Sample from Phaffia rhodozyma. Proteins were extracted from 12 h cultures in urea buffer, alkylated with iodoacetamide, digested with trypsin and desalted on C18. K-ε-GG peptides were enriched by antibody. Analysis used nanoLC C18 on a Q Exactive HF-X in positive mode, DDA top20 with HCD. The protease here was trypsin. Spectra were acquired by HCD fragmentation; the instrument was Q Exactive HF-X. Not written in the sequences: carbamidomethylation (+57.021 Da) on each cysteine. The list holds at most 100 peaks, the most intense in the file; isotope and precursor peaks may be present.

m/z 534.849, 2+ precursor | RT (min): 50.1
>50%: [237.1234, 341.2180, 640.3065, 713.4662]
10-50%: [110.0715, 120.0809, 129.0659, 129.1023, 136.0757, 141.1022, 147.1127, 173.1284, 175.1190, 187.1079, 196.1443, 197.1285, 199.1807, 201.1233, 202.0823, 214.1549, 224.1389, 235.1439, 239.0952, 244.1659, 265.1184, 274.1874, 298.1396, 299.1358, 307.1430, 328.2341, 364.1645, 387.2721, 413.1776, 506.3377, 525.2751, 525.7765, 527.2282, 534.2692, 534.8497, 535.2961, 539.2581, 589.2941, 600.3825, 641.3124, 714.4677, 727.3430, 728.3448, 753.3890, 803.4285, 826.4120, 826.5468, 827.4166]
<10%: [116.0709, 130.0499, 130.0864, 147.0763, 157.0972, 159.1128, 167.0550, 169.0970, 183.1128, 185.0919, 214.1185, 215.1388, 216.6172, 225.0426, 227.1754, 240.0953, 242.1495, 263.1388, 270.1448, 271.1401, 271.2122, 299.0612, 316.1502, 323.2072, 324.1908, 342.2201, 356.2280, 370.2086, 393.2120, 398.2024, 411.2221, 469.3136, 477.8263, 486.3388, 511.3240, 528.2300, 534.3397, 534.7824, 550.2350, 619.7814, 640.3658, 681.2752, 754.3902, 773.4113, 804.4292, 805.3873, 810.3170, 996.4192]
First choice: K(gg)ILNVIVR - secure
Modified residues: a diglycine remnant of ubiquitin on K1
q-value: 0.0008
From protein: HECT-type E3 ubiquitin transferase (A0A0F7SKR7)
Protein positions: 3477-3484
Neutral mass: 1067.683 Da
Residues the ladder does not order: none
Fragment annotation:
m/z 713.4662: y6+
m/z 175.1190: y1+
m/z 328.2341: a2+
m/z 600.3825: y5+
m/z 826.5468: y7+
m/z 714.4677: y6+ isotope
m/z 534.8497: parent++
m/z 274.1874: y2+
m/z 387.2721: y3+
m/z 469.3136: b3+
m/z 486.3388: y4+
m/z 356.2280: b2+